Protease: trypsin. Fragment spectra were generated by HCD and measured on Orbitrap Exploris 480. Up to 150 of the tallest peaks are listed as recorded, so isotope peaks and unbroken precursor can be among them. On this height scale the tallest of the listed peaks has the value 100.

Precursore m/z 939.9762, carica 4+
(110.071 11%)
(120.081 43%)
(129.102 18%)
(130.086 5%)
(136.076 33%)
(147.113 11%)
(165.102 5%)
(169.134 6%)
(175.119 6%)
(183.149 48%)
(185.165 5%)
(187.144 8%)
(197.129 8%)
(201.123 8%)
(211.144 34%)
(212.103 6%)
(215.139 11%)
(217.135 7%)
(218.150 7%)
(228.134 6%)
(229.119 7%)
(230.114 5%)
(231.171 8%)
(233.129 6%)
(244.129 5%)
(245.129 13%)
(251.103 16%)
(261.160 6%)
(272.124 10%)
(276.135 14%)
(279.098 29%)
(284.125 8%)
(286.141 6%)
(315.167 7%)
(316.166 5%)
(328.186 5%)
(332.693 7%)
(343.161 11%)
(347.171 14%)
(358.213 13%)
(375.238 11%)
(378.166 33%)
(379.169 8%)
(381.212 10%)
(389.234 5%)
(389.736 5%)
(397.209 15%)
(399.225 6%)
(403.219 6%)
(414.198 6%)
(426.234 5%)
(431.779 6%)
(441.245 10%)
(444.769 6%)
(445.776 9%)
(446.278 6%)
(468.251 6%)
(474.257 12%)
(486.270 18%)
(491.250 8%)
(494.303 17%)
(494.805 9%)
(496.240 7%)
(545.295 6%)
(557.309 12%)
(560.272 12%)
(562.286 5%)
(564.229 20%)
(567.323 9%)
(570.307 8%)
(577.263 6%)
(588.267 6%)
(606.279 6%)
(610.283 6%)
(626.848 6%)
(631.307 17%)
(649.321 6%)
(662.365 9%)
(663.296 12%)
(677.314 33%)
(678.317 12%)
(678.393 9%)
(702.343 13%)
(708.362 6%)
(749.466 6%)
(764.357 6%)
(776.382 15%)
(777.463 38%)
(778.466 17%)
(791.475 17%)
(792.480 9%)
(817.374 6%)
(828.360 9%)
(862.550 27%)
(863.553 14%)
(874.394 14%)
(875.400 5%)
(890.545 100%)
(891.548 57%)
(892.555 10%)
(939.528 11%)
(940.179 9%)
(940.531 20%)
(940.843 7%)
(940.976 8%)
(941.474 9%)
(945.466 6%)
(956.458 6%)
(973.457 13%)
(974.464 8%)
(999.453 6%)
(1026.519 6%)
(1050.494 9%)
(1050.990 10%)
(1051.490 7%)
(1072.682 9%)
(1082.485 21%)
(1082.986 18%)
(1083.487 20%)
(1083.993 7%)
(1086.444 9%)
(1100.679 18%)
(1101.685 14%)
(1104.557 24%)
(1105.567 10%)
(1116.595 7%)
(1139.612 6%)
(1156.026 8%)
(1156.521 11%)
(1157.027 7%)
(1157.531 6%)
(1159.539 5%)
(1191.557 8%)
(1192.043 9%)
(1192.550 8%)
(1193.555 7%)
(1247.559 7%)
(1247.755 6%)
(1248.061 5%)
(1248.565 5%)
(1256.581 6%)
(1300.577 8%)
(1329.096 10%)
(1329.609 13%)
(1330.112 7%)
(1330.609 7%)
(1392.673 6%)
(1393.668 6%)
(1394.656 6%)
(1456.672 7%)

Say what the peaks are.
y1 (147.113); y2 (218.150); y3 (381.212); y4 (496.240); y5 (610.283); y7 (828.360); y9 (1086.444); y11 (1300.577); y13 (1456.672); y18++ (1082.485); y19++ (1156.026); y20++ (1191.557); y22++ (1329.096); y24+++ (956.458); b2 (197.129); b4 (468.251); b5 (567.323); b6++ (332.693); b7 (777.463); b7++ (389.234); b8 (890.545); b8++ (445.776); b9++ (494.303); b10 (1100.679); b11 (1247.755); y1-H2O (129.102); y1-NH3 (130.086); y2-NH3 (201.123); y7-CH4SO (764.357); y13-CH4SO (1392.673); y18-CH4SO++ (1050.494); y20-CH4SO++ (1159.539); a2 (169.134); a7 (749.466); a8 (862.550); a10 (1072.682); int AFP (316.166); int FQA (347.171); int PIF (358.213); int PIFQ (486.270); int PIFQA (557.309); int PDRVPL (678.393); immonium H (110.071); immonium F (120.081); immonium Y (136.076); b7++ 13C (389.736); b8++ 13C (446.278); b9++ 13C (494.805); b7 13C (778.466); a8 13C (863.553); b8 13C (891.548); b8 13C2 (892.555); y18-CH4SO++ 13C (1050.990); y18-CH4SO++ 13C2 (1051.490); y18++ 13C (1082.986); y18++ 13C2 (1083.487); y18++ 13C3 (1083.993); b10 13C (1101.685); y19++ 13C (1156.521); y19++ 13C2 (1157.027); y19++ 13C3 (1157.531); y22++ 13C (1329.609); y22++ 13C2 (1330.112); y22++ 13C3 (1330.609); y13-CH4SO 13C (1393.668)

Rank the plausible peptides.
VPDRVPLIPIFQAFPFYHYGVTLEEAM[+15.9949]NDYAK
Match probability: 99%
Also possible: none found

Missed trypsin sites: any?
Cleavage did not occur after R4; the total is 1.